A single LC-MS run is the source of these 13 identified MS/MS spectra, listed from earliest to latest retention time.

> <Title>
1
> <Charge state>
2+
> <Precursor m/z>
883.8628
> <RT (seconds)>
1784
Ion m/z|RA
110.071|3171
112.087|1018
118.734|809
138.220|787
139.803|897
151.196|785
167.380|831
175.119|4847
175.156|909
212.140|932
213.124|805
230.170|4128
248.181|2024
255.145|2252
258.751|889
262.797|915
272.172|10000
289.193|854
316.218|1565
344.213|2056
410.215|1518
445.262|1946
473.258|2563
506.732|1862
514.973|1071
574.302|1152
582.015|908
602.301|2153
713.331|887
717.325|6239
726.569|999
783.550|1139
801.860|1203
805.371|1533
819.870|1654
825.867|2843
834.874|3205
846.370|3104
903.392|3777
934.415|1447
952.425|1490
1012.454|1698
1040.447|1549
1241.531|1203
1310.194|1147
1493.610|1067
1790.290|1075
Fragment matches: 175.119 -> y1+ +R, 272.172 -> y2+ +P, 344.213 -> b1+ +[TMT6plex]-N, 473.258 -> b2+ +E, 602.301 -> b3+ +E, 717.325 -> b4+ +D, 846.370 -> b5+ +E, 903.392 -> b6+ +G, 1040.447 -> b7+ +H, 1241.531 -> b9+ +SN, 255.145 -> y2-NH3+, 952.425 -> y9-H3PO4+, 316.218 -> a1+, 445.262 -> a2+, 574.302 -> a3+, 1012.454 -> a7+, 834.874 -> precursor-H3PO4++, 110.071 -> imm(H), 112.087 -> imm(R-NH3), 230.170 -> tag ion
Suggested sequence: [TMT6plex]-NEEDEGHSNSS[Phospho]PR 90%
Modifications: a TMT 6/10/11-plex tag on the N-terminus and phosphorylation on S11
Calculated monoisotopic mass: 1765.7107 Da
Cleavages seen: 10 of 12
Protein: Heterogeneous nuclear ribonucleoprotein D0 (HNRNPD, Q14103)
Position in protein: 73-85

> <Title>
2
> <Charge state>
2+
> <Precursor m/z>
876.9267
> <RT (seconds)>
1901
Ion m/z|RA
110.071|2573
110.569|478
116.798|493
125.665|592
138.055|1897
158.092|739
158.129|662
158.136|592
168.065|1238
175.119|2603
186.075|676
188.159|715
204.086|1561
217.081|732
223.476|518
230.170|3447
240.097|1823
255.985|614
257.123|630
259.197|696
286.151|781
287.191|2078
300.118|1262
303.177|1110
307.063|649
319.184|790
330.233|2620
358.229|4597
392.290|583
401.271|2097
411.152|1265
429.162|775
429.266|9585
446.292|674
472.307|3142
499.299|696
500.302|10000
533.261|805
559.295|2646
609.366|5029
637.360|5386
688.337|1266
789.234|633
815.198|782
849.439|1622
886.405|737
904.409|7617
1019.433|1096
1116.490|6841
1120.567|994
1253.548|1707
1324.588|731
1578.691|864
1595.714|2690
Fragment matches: 175.119 -> y1+ +R, 303.177 -> y2+ +Q, 559.295 -> y4+ +QQ, 688.337 -> y5+ +E, 904.409 -> y7+ +SE, 1019.433 -> y8+ +D, 1116.490 -> y9+ +P, 1253.548 -> y10+ +H, 1324.588 -> y11+ +A, 287.191 -> b1+ +[TMT6plex]-G, 358.229 -> b2+ +A, 429.266 -> b3+ +A, 500.302 -> b4+ +A, 637.360 -> b5+ +H, 849.439 -> b7+ +PD, 533.261 -> b9++ +SE, 158.092 -> y1-NH3+, 286.151 -> y2-NH3+, 886.405 -> y7-H2O+, 259.197 -> a1+, 330.233 -> a2+, 401.271 -> a3+, 472.307 -> a4+, 609.366 -> a5+, 217.081 -> internal-SE, 257.123 -> internal-QQ, 300.118 -> internal-PDS, 429.162 -> internal-PDSE, 110.071 -> imm(H), 230.170 -> tag ion
Suggested sequence: [TMT6plex]-GAAAHPDSEEQQQR 99%
Modifications: a TMT 6/10/11-plex tag on the N-terminus
Calculated monoisotopic mass: 1751.8390 Da
Cleavages seen: 11 of 13
Protein: Talin-1 (TLN1, Q9Y490)
Position in protein: 876-889

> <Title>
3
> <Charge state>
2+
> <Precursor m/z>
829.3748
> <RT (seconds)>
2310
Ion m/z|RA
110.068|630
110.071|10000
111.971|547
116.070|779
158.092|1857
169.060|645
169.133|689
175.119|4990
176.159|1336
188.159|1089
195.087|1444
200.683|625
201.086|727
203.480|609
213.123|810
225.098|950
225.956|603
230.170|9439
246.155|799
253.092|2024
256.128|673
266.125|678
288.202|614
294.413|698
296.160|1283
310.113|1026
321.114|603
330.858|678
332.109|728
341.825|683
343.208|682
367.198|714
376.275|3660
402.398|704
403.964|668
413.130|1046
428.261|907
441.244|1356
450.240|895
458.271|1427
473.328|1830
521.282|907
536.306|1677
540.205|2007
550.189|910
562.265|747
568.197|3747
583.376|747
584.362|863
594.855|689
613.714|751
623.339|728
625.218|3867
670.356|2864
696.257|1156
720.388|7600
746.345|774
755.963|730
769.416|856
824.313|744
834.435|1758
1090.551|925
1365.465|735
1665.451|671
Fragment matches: 376.275 -> y1+ +K[TMT6plex], 536.306 -> y2+ +C[Carbamidomethyl], 623.339 -> y3+ +S, 720.388 -> y4+ +P, 834.435 -> y5+ +N, 1090.551 -> y8+ +GAQ, 568.197 -> b5+, 625.218 -> b6+ +G, 696.257 -> b7+ +A, 824.313 -> b8+ +Q, 169.060 -> b2-H2O+, 413.130 -> b4-H2O+, 550.189 -> b5-H2O+, 540.205 -> a5+, 266.125 -> internal-HGA, 310.113 -> internal-DHG, 332.109 -> internal-SED, 110.071 -> imm(H), 230.170 -> tag ion
Suggested sequence: [Acetyl]-GSEDHGAQNPSC[Carbamidomethyl]K[TMT6plex] 99%
Modifications: acetylation on the N-terminus, carbamidomethylation on C12 and a TMT 6/10/11-plex tag on K13
Calculated monoisotopic mass: 1656.7365 Da
Cleavages seen: 8 of 12
Protein: Lysine-specific demethylase 4B (KDM4B, O94953)
Position in protein: 2-14

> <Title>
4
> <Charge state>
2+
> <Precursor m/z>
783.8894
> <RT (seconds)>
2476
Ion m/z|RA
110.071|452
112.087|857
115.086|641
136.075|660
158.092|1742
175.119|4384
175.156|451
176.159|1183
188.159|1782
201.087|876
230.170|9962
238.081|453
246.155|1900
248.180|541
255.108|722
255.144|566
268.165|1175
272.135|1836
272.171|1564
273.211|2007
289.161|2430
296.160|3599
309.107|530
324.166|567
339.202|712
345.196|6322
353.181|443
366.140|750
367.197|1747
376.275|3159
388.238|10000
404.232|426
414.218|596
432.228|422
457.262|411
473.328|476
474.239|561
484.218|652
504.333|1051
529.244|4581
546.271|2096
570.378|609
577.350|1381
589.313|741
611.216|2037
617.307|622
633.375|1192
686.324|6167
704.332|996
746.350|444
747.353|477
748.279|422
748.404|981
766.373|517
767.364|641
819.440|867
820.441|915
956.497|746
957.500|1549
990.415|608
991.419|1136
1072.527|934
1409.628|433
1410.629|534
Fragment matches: 376.275 -> y1+ +K[TMT6plex], 577.350 -> y3+ +SN, 345.196 -> b1+ +[TMT6plex]-D, 432.228 -> b2+ +S, 546.271 -> b3+ +N, 617.307 -> b4+ +A, 746.350 -> b5+ +E, 990.415 -> b7+ +ED, 414.218 -> b2-H2O+, 529.244 -> b3-NH3+, 404.232 -> a2+, 589.313 -> a4+, 230.170 -> tag ion
Suggested sequence: [TMT6plex]-DSNAEEDSNK[TMT6plex] 99%
Modifications: a TMT 6/10/11-plex tag on the N-terminus and a TMT 6/10/11-plex tag on K10
Calculated monoisotopic mass: 1565.7575 Da
Cleavages seen: 7 of 9
Protein: Nipped-B-like protein (NIPBL, Q6KC79)
Position in protein: 1510-1519

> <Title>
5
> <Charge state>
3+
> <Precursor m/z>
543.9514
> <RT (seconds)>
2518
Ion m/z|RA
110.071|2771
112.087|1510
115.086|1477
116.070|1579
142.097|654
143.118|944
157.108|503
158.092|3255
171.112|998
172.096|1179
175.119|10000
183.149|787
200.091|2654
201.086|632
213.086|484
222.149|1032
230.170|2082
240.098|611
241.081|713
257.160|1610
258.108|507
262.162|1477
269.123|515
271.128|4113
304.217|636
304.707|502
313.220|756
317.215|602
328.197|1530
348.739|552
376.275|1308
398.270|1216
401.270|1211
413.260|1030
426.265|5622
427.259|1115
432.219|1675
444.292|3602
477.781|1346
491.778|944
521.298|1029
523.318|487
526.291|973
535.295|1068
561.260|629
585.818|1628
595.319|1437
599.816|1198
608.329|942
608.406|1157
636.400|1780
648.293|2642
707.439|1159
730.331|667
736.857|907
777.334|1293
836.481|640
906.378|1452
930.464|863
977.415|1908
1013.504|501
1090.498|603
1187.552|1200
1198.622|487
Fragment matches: 175.119 -> y1+ +R, 432.219 -> y3+ +QE, 561.260 -> y4+ +E, 648.293 -> y5+ +S, 777.334 -> y6+ +E, 906.378 -> y7+ +E, 977.415 -> y8+ +A, 1090.498 -> y9+ +L, 1187.552 -> y10+ +P, 222.149 -> b2++ +[TMT6plex]-GR, 427.259 -> b6++, 491.778 -> b7++ +E, 535.295 -> b8++ +S, 1198.622 -> b9+ +E, 599.816 -> b9++, 157.108 -> y1-H2O+, 158.092 -> y1-NH3+, 426.265 -> b2-NH3+, 523.318 -> b3-NH3+, 262.162 -> b3-NH3++, 636.400 -> b4-NH3+, 707.439 -> b5-NH3+, 836.481 -> b6-NH3+, 526.291 -> b8-H2O++, 201.086 -> internal-AE, 240.098 -> internal-EQ-H2O, 258.108 -> internal-EQ, 112.087 -> imm(R-NH3), 230.170 -> tag ion
Suggested sequence: [TMT6plex]-GRPLAEESEQER 99%
Modifications: a TMT 6/10/11-plex tag on the N-terminus
Calculated monoisotopic mass: 1628.8321 Da
Cleavages seen: 9 of 11
Protein: Solute carrier family 35 member F6 (SLC35F6, Q8N357)
Position in protein: 347-358

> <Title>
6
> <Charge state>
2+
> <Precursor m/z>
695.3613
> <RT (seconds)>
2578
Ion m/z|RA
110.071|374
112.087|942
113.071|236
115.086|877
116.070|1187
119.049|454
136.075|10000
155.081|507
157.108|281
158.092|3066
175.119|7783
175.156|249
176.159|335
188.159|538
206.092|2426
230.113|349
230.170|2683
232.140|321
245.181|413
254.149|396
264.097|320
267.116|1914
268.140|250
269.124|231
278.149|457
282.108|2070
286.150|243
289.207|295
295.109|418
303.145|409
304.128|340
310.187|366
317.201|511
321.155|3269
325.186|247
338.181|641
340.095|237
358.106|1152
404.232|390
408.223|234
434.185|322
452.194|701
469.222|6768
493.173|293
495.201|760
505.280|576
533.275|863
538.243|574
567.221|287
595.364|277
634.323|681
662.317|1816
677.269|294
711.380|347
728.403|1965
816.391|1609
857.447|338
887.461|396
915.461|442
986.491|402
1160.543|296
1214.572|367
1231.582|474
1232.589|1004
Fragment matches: 175.119 -> y1+ +R, 728.403 -> y7+, 857.447 -> y8+ +E, 317.201 -> b1+ +[TMT6plex]-S, 404.232 -> b2+ +S, 533.275 -> b3+ +E, 662.317 -> b4+ +E, 816.391 -> b6+ +PG, 915.461 -> b7+ +V, 986.491 -> b8+ +A, 157.108 -> y1-H2O+, 158.092 -> y1-NH3+, 286.150 -> y2-NH3+, 711.380 -> y7-NH3+, 289.207 -> a1+, 505.280 -> a3+, 634.323 -> a4+, 887.461 -> a7+, 254.149 -> internal-PGV, 325.186 -> internal-PGVA, 112.087 -> imm(R-NH3), 230.170 -> tag ion
Suggested sequence: [TMT6plex]-SSEEPGVATQR 99%
Modifications: a TMT 6/10/11-plex tag on the N-terminus
Calculated monoisotopic mass: 1388.7099 Da
Cleavages seen: 8 of 10
Protein: Pleckstrin homology-like domain family B member 1 (PHLDB1, Q86UU1)
Position in protein: 664-674

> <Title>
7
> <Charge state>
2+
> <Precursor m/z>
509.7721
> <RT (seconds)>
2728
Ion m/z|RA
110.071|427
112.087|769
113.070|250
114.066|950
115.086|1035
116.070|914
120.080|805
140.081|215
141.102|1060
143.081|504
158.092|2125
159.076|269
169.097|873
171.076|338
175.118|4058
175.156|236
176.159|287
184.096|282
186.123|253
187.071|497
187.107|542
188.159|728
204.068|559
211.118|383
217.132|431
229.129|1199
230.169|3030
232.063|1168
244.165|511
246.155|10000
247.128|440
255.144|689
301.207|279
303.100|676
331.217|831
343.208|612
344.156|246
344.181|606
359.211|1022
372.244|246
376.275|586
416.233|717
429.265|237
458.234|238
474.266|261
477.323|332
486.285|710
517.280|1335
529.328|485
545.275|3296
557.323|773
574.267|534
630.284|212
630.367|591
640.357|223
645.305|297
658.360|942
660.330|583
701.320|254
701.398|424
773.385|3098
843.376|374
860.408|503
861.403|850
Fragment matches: 175.118 -> y1+ +R, 246.155 -> y2+ +A, 474.266 -> y4+ +LD, 660.330 -> y6+ +GE, 359.211 -> b1+ +[TMT6plex]-E, 416.233 -> b2+ +G, 545.275 -> b3+ +E, 658.360 -> b4+ +L, 773.385 -> b5+ +D, 158.092 -> y1-NH3+, 229.129 -> y2-NH3+, 344.156 -> y3-NH3+, 331.217 -> a1+, 517.280 -> a3+, 630.367 -> a4+, 159.076 -> internal-GE-CO, 187.071 -> internal-GE, 112.087 -> imm(R-NH3), 230.169 -> tag ion
Suggested sequence: [TMT6plex]-EGELDAR 99%
Modifications: a TMT 6/10/11-plex tag on the N-terminus
Calculated monoisotopic mass: 1017.5294 Da
Cleavages seen: 6 of 6
Protein: Sororin (CDCA5, Q96FF9)
Position in protein: 128-134

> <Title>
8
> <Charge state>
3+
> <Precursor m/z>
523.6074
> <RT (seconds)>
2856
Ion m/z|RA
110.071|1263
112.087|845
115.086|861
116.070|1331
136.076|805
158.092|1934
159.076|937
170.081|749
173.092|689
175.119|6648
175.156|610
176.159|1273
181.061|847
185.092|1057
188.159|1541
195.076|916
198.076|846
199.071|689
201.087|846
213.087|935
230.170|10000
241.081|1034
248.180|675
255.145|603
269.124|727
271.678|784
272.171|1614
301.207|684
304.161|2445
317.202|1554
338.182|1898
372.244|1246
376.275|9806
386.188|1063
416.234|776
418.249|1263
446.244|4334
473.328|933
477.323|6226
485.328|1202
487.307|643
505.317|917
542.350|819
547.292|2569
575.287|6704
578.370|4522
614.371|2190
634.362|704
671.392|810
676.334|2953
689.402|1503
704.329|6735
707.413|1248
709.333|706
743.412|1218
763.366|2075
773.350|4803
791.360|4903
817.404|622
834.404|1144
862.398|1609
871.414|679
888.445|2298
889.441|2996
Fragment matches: 376.275 -> y1+ +K[TMT6plex], 477.323 -> y2+ +T, 578.370 -> y3+ +T, 707.413 -> y4+ +E, 317.202 -> b1+ +[TMT6plex]-S, 446.244 -> b2+ +E, 575.287 -> b3+ +E, 704.329 -> b4+ +E, 791.360 -> b5+ +S, 862.398 -> b6+ +A, 689.402 -> y4-H2O+, 773.350 -> b5-H2O+, 418.249 -> a2+, 547.292 -> a3+, 676.334 -> a4+, 763.366 -> a5+, 834.404 -> a6+, 159.076 -> internal-SA, 173.092 -> internal-AE-CO, 201.087 -> internal-AE, 230.170 -> tag ion
Suggested sequence: [TMT6plex]-SEEESAETTK[TMT6plex] 99%
Modifications: a TMT 6/10/11-plex tag on the N-terminus and a TMT 6/10/11-plex tag on K10
Calculated monoisotopic mass: 1567.7983 Da
Cleavages seen: 9 of 9
Protein: ATP-dependent RNA helicase DDX18 (DDX18, Q9NVP1)
Position in protein: 136-145

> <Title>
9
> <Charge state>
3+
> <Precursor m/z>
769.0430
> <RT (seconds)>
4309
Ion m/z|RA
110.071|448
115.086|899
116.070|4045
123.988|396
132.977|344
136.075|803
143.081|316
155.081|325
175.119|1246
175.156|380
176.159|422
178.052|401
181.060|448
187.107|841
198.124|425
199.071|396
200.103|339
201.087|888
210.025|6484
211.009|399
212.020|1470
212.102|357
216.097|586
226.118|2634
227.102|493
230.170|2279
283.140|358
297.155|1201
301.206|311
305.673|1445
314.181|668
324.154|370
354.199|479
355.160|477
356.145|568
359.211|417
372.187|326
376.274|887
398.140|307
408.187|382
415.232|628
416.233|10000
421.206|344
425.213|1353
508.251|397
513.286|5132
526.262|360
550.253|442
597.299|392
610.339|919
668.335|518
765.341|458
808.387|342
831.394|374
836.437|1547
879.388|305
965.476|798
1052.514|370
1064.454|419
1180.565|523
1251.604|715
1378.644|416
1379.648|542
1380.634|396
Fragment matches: 116.070 -> y1+ +P, 187.107 -> y2+ +A, 301.206 -> b1+ +[TMT6plex]-A, 416.233 -> b2+ +D, 513.286 -> b3+ +P, 610.339 -> b4+ +P, 836.437 -> b6+ +PE, 965.476 -> b7+ +E, 1052.514 -> b8+ +S, 1180.565 -> b9+ +Q, 1251.604 -> b10+ +A, 297.155 -> internal-QAP, 324.154 -> internal-PPE, 356.145 -> internal-PEE, 372.187 -> internal-AQTA, 421.206 -> internal-PPPE, 425.213 -> internal-QAPQ, 526.262 -> internal-PQAQT, 550.253 -> internal-PPPEE, 597.299 -> internal-PQAQTA, 230.170 -> tag ion
Suggested sequence: [TMT6plex]-ADPPPEESQAPQAQTAAAEAP 99%
Modifications: a TMT 6/10/11-plex tag on the N-terminus
Calculated monoisotopic mass: 2304.1073 Da
Cleavages seen: 11 of 20
Protein: Protein Wiz (WIZ, O95785)
Position in protein: 1631-1651

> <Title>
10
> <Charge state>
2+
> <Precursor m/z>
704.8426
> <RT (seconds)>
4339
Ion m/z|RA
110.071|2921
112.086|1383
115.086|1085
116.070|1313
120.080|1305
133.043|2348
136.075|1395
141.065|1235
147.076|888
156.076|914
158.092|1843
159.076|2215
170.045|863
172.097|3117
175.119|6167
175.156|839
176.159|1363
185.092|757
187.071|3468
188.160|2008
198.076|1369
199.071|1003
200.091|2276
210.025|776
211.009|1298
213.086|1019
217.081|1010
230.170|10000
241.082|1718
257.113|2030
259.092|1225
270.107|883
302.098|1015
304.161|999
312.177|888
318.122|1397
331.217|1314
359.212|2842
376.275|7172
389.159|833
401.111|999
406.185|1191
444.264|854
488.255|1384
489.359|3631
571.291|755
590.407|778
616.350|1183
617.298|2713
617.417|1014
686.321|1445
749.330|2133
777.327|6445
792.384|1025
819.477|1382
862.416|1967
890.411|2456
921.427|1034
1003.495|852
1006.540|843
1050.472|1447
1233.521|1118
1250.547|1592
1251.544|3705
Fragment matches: 175.119 -> y1+ +R, 406.185 -> y3+ +AC[Carbamidomethyl], 792.384 -> y6+ +C[Carbamidomethyl]IL, 921.427 -> y7+ +E, 1050.472 -> y8+ +E, 359.212 -> b1+ +[TMT6plex]-E, 488.255 -> b2+ +E, 617.298 -> b3+ +E, 777.327 -> b4+ +C[Carbamidomethyl], 890.411 -> b5+ +I, 1003.495 -> b6+ +L, 158.092 -> y1-NH3+, 318.122 -> y2-NH3+, 389.159 -> y3-NH3+, 331.217 -> a1+, 749.330 -> a4+, 862.416 -> a5+, 112.086 -> imm(R-NH3), 133.043 -> imm(C(cam)), 230.170 -> tag ion
Suggested sequence: [TMT6plex]-EEEC[Carbamidomethyl]ILAC[Carbamidomethyl]R 99%
Modifications: a TMT 6/10/11-plex tag on the N-terminus, carbamidomethylation on C4 and carbamidomethylation on C8
Calculated monoisotopic mass: 1407.6689 Da
Cleavages seen: 7 of 8
Protein: Kunitz-type protease inhibitor 1 (SPINT1, O43278)
Position in protein: 293-301

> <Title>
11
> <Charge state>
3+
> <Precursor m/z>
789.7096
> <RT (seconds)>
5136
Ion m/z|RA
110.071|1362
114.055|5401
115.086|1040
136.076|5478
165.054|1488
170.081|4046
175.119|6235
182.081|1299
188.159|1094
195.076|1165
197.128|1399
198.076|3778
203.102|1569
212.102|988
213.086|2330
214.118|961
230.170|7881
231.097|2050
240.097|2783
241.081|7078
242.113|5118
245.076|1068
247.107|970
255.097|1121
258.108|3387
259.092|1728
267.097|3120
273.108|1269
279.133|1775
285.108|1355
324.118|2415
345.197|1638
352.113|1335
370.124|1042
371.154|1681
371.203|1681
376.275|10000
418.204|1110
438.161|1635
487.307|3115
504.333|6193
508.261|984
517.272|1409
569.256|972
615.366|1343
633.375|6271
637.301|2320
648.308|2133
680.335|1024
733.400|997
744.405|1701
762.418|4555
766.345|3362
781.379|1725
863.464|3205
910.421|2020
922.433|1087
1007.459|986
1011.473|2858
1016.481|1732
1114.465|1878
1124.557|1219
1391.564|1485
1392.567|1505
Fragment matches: 376.275 -> y1+ +K[TMT6plex], 504.333 -> y2+ +Q, 633.375 -> y3+ +E, 762.418 -> y4+ +E, 863.464 -> y5+ +T, 114.055 -> b1+ +[Acetyl]-A, 242.113 -> b2+ +Q, 371.154 -> b3+ +E, 1114.465 -> b9+, 1391.564 -> b11+ +YN, 487.307 -> y2-NH3+, 615.366 -> y3-H2O+, 744.405 -> y4-H2O+, 214.118 -> a2+, 371.203 -> internal-DVR, 136.076 -> imm(Y), 230.170 -> tag ion, 1392.567 -> b11+ isotope
Suggested sequence: [Acetyl]-AQEEEDVRDYNLTEEQK[TMT6plex] 99%
Modifications: acetylation on the N-terminus and a TMT 6/10/11-plex tag on K17
Calculated monoisotopic mass: 2366.1077 Da
Cleavages seen: 10 of 16
Protein: Protein archease (ZBTB8OS, Q8IWT0)
Position in protein: 2-18

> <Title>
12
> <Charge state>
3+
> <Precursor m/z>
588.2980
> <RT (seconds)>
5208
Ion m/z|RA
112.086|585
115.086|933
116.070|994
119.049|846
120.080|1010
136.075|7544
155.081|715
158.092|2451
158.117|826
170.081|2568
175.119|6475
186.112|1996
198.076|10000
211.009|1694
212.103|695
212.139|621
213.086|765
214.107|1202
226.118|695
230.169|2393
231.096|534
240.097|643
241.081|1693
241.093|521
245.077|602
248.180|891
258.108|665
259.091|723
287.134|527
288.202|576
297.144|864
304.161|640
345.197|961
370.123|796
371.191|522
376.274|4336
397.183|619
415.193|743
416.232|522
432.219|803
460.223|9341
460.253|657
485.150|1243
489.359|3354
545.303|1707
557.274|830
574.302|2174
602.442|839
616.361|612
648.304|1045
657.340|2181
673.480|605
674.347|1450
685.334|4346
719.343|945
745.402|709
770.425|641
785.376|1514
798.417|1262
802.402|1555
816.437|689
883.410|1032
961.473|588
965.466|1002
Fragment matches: 175.119 -> y1+ +R, 304.161 -> y2+ +E, 432.219 -> y3+ +Q, 545.303 -> y4+ +I, 674.347 -> y5+ +E, 802.402 -> y6+ +Q, 965.466 -> y7+ +Y, 345.197 -> b1+ +[TMT6plex]-D, 460.223 -> b2+ +D, 557.274 -> b3+ +P, 685.334 -> b4+ +Q, 798.417 -> b5+ +L, 961.473 -> b6+ +Y, 158.092 -> y1-NH3+, 287.134 -> y2-NH3+, 415.193 -> y3-NH3+, 785.376 -> y6-NH3+, 657.340 -> a4+, 770.425 -> a5+, 213.086 -> internal-DP, 226.118 -> internal-PQ, 240.097 -> internal-QE-H2O, 258.108 -> internal-QE, 371.191 -> internal-QEI, 112.086 -> imm(R-NH3), 136.075 -> imm(Y), 230.169 -> tag ion
Suggested sequence: [TMT6plex]-DDPQLYQEIQER 99%
Modifications: a TMT 6/10/11-plex tag on the N-terminus
Calculated monoisotopic mass: 1761.8736 Da
Cleavages seen: 11 of 11
Protein: Rho guanine nucleotide exchange factor 16 (ARHGEF16, Q5VV41)
Position in protein: 211-222

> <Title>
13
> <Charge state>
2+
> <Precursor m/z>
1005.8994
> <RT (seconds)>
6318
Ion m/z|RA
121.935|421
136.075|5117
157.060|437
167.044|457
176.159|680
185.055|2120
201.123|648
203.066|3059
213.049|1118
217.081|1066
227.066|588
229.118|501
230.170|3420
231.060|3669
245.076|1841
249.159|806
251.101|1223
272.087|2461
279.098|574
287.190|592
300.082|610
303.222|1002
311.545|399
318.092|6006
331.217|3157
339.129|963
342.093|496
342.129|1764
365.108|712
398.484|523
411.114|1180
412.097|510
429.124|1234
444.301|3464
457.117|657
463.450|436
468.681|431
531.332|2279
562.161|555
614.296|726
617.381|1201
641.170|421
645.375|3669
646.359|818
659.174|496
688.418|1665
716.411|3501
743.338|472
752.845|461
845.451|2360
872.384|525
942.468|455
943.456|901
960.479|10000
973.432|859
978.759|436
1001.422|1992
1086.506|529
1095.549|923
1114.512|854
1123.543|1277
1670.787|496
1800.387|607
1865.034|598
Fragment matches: 331.217 -> b1+ +[TMT6plex]-T, 444.301 -> b2+ +L, 531.332 -> b3+ +S, 645.375 -> b4+ +N, 716.411 -> b5+ +A, 845.451 -> b6+ +E, 960.479 -> b7+ +D, 1123.543 -> b8+ +Y, 203.066 -> y2-H3PO4+, 318.092 -> y3-H3PO4+, 562.161 -> y5-H3PO4+, 942.468 -> b7-H2O+, 943.456 -> b7-NH3+, 303.222 -> a1+, 617.381 -> a4+, 688.418 -> a5+, 1095.549 -> a8+, 201.123 -> internal-LS, 217.081 -> internal-ED-CO, 227.066 -> internal-ED-H2O, 229.118 -> internal-LD, 231.060 -> internal-DD, 245.076 -> internal-ED, 251.101 -> internal-DY-CO, 279.098 -> internal-DY, 136.075 -> imm(Y), 230.170 -> tag ion
Suggested sequence: [TMT6plex]-TLSNAEDYLDDEDS[Phospho]D 99%
Modifications: a TMT 6/10/11-plex tag on the N-terminus and phosphorylation on S14
Calculated monoisotopic mass: 2009.7830 Da
Cleavages seen: 8 of 14
Protein: Osteoclast-stimulating factor 1 (OSTF1, Q92882)
Position in protein: 200-214

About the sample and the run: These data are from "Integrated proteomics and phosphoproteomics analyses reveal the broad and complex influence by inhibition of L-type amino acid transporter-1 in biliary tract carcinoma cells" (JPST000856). The sample was taken from Homo sapiens. Experimental condition: strain: KKU-213; material: biliary tract cancer cells; extract: whole proteome. The digestion used trypsin. Note that the instrument was Q Exactive.